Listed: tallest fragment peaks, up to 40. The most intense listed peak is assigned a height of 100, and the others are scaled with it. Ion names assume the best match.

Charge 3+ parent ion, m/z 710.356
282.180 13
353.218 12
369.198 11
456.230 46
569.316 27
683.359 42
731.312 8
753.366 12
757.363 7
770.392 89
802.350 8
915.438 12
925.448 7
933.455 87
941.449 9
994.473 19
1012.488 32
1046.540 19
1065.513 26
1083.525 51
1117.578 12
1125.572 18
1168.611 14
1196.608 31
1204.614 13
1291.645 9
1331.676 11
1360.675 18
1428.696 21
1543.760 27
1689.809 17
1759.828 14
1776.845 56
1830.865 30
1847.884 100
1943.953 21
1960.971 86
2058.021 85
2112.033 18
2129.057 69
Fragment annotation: 369.198 [y3 +GHR], 456.230 [y4 +S], 569.316 [y5 +L], 683.359 [y6 +N], 770.392 [y7 +S], 933.455 [y8 +Y], 1046.540 [y9 +L], 1117.578 [y10 +A], 1204.614 [y11 +S], 1291.645 [y12 +S], 1428.696 [y13 +H], 1689.809 [y15 +FN], 1776.845 [y16 +S], 1847.884 [y17 +A], 1960.971 [y18 +L], 2058.021 [y19 +P], 282.180 [b3 +APL], 353.218 [b4 +A], 925.448 [b9], 1012.488 [b10 +S], 1083.525 [b11 +A], 1196.608 [b12 +L], 753.366 [y7-NH3], 915.438 [y8-H2O], 1759.828 [y16-NH3], 1830.865 [y17-NH3], 1943.953 [y18-NH3], 994.473 [b10-H2O], 1065.513 [b11-H2O], 1168.611 [a12], 2129.057 [p]
Peptide call: APLASFNHSSALYSNLSGHR, very high
Mods: none | Formula: C93H141N29O29 | Monoisotopic mass: 2128.0450 Da | Share of listed intensity explained: 90% | Bonds covered: 16 of 19 | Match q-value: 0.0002 | From protein: Synemin (SYNM, O15061) | Organism: Homo sapiens | Observed mass: 2128.046 Da | Residues the ladder does not order: F6-N7, G18-R20

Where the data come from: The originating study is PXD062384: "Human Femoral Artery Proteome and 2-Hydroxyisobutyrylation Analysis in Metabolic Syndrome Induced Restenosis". organism=Homo sapiens. Protease for the digest: trypsin. Acquired on timsTOF Pro. Note that fragments of known charge are reported as if singly charged.